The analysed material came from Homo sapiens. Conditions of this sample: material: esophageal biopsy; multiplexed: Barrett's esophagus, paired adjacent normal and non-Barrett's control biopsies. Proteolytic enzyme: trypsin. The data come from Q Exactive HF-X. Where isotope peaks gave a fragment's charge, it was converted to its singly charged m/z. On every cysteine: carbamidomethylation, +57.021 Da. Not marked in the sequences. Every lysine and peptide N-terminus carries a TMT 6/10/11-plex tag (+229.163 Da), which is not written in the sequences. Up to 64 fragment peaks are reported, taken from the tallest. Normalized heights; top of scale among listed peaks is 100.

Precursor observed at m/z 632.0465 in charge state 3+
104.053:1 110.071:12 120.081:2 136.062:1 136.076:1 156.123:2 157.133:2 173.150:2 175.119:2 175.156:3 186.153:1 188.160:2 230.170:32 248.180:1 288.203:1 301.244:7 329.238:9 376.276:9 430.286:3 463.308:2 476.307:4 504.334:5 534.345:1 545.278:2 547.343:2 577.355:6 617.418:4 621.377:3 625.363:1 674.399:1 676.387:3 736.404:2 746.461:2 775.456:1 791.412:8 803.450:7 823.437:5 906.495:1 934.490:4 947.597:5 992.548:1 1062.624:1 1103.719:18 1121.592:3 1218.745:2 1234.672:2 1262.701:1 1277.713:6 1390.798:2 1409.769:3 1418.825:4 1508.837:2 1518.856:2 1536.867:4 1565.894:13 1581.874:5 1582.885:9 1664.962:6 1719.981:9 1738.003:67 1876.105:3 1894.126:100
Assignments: 376.276 y1; 504.334 y2; 617.418 y3; 746.461 y4; 1103.719 y5; 1218.745 y6; 674.399 y7²⁺; 1418.825 y8; 1565.894 y9; 329.238 b1; 476.307 b2; 547.343 b3; 676.387 b4; 791.412 b5; 1277.713 b7; 1390.798 b8; 1518.856 b9; 301.244 a1; 1894.126 precursor; 120.081 imm(F); 230.170 cleaved tag
Top candidate: VFAEN[Deamidated]KEIQK (99%)
Chemical formula: C78[13C]12H147N16[15N]3O24
Intensity explained: 55%
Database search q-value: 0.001
Protein match: Anterior gradient protein 2 homolog (AGR2, O95994)
Location: 90-99
Observed mass: 1893.118 Da